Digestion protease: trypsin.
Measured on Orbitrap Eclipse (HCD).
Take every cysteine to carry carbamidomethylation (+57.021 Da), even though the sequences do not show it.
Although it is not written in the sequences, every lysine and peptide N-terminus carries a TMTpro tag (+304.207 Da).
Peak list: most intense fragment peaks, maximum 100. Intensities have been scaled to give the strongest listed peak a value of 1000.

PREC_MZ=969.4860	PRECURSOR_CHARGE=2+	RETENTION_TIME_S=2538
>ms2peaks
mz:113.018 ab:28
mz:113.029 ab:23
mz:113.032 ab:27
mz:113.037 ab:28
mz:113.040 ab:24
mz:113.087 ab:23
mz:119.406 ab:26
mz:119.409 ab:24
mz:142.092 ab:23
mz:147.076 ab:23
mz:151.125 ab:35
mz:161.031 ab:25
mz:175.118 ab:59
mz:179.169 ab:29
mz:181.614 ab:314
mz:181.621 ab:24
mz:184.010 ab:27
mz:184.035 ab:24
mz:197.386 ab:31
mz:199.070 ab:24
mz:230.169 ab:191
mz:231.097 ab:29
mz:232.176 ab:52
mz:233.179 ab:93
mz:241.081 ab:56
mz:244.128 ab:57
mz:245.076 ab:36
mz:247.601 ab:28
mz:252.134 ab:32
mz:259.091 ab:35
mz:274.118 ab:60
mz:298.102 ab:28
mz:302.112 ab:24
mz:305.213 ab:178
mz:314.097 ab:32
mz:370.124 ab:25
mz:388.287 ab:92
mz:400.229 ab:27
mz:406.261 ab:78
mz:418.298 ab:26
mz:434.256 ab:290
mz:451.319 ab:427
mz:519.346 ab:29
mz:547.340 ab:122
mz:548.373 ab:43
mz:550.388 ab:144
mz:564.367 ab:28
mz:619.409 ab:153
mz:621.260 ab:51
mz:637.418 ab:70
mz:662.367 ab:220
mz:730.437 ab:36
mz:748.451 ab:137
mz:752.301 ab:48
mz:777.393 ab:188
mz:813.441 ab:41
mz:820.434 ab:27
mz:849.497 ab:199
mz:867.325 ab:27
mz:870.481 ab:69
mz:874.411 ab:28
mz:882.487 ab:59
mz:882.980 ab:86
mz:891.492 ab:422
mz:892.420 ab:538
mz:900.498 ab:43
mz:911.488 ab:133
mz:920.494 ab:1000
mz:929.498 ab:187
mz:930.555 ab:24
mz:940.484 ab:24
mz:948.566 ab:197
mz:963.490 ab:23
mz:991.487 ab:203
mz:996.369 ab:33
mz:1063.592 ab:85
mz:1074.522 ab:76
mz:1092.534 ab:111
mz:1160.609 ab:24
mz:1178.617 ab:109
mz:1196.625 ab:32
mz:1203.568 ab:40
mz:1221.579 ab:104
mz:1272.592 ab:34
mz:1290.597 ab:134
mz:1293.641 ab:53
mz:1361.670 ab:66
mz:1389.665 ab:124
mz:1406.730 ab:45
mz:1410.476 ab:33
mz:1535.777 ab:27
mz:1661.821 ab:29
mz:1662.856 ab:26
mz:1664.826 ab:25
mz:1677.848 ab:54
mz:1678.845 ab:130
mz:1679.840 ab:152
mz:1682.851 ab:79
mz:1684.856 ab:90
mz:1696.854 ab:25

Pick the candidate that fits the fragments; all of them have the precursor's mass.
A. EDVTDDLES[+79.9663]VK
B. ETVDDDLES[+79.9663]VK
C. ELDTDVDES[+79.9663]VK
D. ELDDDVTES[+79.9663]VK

D fits best.

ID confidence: secure, 99%
Fragment annotation: prec-H3PO4²⁺ at 920.494, b5 at 892.420, y1 at 451.319, b1 at 434.256, b3 at 662.367, b6 at 991.487, y5-H3PO4 at 849.497, y6-H3PO4 at 948.566, b4 at 777.393, cleaved tag at 305.213, y3-H3PO4 at 619.409, y2 at 550.388, y4-H3PO4 at 748.451, b9-H3PO4 at 1290.597, b10-H3PO4 at 1389.665, b2 at 547.340, b7 at 1092.534, y8-H3PO4 at 1178.617, b8 at 1221.579, y7-H3PO4 at 1063.592, a1 at 406.261, b7-H2O at 1074.522, y9-H3PO4 at 1293.641, y10-H3PO4 at 1406.730, b8-H2O at 1203.568, a2 at 519.346, int(TE) at 231.097, b5-H2O at 874.411, a6 at 963.490